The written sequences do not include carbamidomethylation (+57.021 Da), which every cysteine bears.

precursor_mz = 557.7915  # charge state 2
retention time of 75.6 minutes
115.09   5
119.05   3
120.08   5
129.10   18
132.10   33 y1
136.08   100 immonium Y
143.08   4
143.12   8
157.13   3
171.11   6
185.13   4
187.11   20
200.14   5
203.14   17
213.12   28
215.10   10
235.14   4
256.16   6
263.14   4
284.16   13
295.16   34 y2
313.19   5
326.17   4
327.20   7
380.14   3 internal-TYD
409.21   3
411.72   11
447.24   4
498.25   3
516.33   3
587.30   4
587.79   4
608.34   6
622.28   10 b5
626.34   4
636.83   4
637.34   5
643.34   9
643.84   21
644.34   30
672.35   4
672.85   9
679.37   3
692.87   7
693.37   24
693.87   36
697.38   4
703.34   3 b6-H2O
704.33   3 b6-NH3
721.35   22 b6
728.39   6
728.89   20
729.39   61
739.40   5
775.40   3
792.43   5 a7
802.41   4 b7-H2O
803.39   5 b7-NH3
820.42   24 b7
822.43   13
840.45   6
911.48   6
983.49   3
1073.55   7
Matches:
1. KNTYDVVYL | high, 99%
Modifications: none; Formula: C52H79N11O16; Calculated monoisotopic mass: 1113.5706 Da; Bonds covered: 4 of 8; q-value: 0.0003; Protein match: Disks large homolog 4 (DLG4, P78352); Location: 233-241; Species: Homo sapiens; Precursor neutral mass: 1113.568 Da

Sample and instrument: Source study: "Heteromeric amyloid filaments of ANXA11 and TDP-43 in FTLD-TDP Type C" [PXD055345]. Organism: Homo sapiens. The sample: material: prefrontal cortex, sarkosyl-insoluble filament extract; clinical group: FTLD-TDP type C; extract: sarkosyl-insoluble, chymotrypsin digest; fraction: 2. For digestion, chymotrypsin was used. Instrument and fragmentation method: Q Exactive Plus, HCD.